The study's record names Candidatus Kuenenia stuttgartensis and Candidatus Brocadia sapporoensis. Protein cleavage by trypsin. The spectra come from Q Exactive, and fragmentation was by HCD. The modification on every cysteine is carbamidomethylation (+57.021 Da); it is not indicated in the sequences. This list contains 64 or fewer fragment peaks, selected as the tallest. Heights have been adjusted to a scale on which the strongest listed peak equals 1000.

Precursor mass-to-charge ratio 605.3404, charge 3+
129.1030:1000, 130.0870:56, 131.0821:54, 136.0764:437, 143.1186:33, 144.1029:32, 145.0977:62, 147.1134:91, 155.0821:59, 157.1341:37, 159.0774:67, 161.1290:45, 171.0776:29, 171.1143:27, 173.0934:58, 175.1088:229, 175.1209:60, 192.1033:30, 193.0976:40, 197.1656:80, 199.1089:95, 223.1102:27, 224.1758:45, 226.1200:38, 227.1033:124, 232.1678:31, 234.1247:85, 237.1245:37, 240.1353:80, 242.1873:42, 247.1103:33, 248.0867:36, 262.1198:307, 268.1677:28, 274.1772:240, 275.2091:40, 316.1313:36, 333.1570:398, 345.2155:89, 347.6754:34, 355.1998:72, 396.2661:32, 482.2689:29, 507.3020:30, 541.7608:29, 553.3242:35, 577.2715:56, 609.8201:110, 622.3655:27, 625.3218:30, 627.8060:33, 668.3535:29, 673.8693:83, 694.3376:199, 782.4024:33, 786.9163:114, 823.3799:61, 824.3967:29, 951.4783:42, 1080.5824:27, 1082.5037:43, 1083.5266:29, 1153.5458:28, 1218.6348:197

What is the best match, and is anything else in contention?
* KLPEKPGLKEPQMYR | 99%

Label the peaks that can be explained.
mz,ion
136.0764,immonium Y
175.1209,y1
224.1758,b2-H2O
242.1873,b2
268.1677,int PGL
347.6754,y5²⁺
355.1998,int PEK
609.8201,y10²⁺
673.8693,y11²⁺
694.3376,y5
786.9163,y13²⁺
823.3799,y6
951.4783,y7
1218.6348,y10

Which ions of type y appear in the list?
y1, y5, y6, y7, y10, y11 and y13.

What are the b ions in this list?
b2.

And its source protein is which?
NAD-dependent formate dehydrogenase alpha subunit / selenocysteine-containing (KsCSTR_36510, A0A6G7GTU0, Kuenenia stuttgartiensis), residues 588 to 602 (other genes whose proteins hold it: 2).

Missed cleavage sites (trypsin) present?
2 (after K1 and K9).